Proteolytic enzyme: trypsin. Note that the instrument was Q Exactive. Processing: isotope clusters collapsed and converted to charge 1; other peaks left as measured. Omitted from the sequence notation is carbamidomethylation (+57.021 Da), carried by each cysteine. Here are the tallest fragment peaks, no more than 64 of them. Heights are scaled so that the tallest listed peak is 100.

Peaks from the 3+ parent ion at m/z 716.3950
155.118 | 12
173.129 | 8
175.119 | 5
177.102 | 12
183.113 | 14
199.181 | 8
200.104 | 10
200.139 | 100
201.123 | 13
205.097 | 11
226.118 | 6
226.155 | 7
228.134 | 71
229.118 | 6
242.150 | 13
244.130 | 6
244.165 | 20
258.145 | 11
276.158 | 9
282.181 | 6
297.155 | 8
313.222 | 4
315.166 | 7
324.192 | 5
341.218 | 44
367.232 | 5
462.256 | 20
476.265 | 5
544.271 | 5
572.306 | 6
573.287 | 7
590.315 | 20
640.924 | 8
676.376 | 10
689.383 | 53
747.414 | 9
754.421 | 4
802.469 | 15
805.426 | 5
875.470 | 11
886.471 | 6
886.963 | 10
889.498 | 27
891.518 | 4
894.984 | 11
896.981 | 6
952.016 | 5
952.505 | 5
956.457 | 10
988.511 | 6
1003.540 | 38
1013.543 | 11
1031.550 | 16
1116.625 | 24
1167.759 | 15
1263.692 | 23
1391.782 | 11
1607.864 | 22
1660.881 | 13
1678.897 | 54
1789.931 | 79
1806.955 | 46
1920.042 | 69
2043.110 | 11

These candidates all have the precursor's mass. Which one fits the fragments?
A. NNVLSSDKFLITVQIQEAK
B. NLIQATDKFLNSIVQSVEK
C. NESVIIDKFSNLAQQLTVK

Answer: B
How many b and y ions does each candidate match? 0 for A, 17 for B and 0 for C.

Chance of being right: 99%
Matched peaks:
m/z 200.139: a(2)
m/z 1789.931: y(16)-NH3
m/z 228.134: b(2)
m/z 1920.042: y(17)
m/z 1678.897: y(15)
m/z 689.383: y(6)
m/z 1806.955: y(16)
m/z 341.218: b(3)
m/z 1003.540: y(9)
m/z 889.498: y(8)
m/z 1116.625: y(10)
m/z 1263.692: y(11)
m/z 1607.864: y(14)
m/z 462.256: y(4)
m/z 590.315: y(5)
m/z 1031.550: b(9)
m/z 802.469: y(7)
m/z 183.113: internal SI-H2O
m/z 1660.881: y(15)-H2O
m/z 201.123: internal SI
m/z 242.150: internal IQ
m/z 258.145: y(2)-H2O
m/z 894.984: y(16)-H2O^2+
m/z 1391.782: y(12)
m/z 1013.543: b(9)-H2O
m/z 200.104: internal QA
m/z 276.158: y(2)
m/z 173.129: internal SI-CO
m/z 297.155: internal LNS-H2O
m/z 573.287: y(5)-NH3
m/z 315.166: internal LNS
m/z 244.130: internal DK
m/z 229.118: internal VE
m/z 572.306: y(5)-H2O
m/z 952.016: y(17)-NH3^2+
m/z 324.192: b(3)-NH3
m/z 313.222: a(3)